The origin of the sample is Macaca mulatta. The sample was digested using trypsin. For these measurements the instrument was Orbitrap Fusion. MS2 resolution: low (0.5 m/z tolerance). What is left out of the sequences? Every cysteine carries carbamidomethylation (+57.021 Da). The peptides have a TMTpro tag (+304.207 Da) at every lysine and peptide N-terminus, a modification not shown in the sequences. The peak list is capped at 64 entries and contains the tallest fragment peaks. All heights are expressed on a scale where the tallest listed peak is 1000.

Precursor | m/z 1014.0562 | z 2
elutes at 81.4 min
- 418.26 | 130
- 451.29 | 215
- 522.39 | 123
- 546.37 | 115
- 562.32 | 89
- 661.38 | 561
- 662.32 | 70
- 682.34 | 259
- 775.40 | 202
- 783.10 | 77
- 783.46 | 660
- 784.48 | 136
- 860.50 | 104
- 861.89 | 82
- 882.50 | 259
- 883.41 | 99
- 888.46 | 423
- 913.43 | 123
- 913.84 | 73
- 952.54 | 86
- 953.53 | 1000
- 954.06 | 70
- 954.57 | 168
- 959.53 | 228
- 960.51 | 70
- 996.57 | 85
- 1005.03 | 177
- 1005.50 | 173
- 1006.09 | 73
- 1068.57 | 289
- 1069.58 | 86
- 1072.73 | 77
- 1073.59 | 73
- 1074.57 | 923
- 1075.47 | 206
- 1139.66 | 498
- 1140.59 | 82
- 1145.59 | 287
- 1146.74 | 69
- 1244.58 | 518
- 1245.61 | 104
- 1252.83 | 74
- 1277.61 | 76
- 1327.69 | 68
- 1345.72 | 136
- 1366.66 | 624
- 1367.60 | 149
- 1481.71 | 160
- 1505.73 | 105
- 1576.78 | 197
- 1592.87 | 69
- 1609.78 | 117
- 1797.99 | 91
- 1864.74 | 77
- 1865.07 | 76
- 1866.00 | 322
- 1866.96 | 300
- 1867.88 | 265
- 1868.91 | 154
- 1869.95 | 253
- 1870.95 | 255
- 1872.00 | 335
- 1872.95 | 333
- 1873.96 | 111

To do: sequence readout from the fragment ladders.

From precursor m/z 1014.0562 and charge 2+, the neutral mass comes to 2026.098 Da.

y ladder, read from the C-terminal end, beginning with water plus a proton (19.018):
y1 451.29: +432.27 = K(+304.21)
y2 522.39: +71.10 = A
y3 682.34: +159.95 = C(+57.02)
y4 783.46: +101.12 = T
y5 882.50: +99.04 = V
y6 953.53: +71.03 = A
y7 1068.57: +115.04 = D
y8 1139.66: +71.09 = A
y9 1252.83: +113.17 = L/I
y10 1366.66: +113.83 = N
y11 1481.71: +115.05 = D
y12 1609.78: +128.07 = Q
From the final y ion to the whole peptide (MH+): 417.33 = L/I with the terminal +304.21

b ions read from the N-terminal end; the starting point is a proton (1.007):
b1 418.26: +417.25 = L/I with the terminal +304.21
b2 546.37: +128.11 = Q
b3 661.38: +115.01 = D
b4 775.40: +114.02 = N
b5 888.46: +113.06 = L/I
b6 959.53: +71.07 = A
b7 1074.57: +115.04 = D
b8 1145.59: +71.02 = A
b9 1244.58: +98.99 = V
b10 1345.72: +101.14 = T
b11 1505.73: +160.01 = C(+57.02)
b12 1576.78: +71.05 = A
MH+ minus water minus the last b ion: 432.31 = K(+304.21)

The assignment is LQDNIADAVTCAK, and calculation gives its mass as 2026.101 Da. Caveat: nothing in these steps tells L from I.

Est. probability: 99%
Matched peaks: 418.26: b1+ | 451.29: y1+ | 522.39: y2+ | 546.37: b2+ | 661.38: b3+ | 662.32: b3+ isotope | 682.34: y3+ | 775.40: b4+ | 783.46: y4+ | 784.48: y4+ isotope | 860.50: a5+ | 882.50: y5+ | 883.41: y5+ isotope | 888.46: b5+ | 953.53: y6+ | 959.53: b6+ | 960.51: b6+ isotope | 1005.03: p-H2O++ | 1068.57: y7+ | 1069.58: y7+ isotope | 1074.57: b7+ | 1075.47: b7+ isotope | 1139.66: y8+ | 1140.59: y8+ isotope | 1145.59: b8+ | 1146.74: b8+ isotope | 1244.58: b9+ | 1245.61: b9+ isotope | 1252.83: y9+ | 1327.69: b10-H2O+ | 1345.72: b10+ | 1366.66: y10+ | 1367.60: y10+ isotope | 1481.71: y11+ | 1505.73: b11+ | 1576.78: b12+ | 1592.87: y12-NH3+ | 1609.78: y12+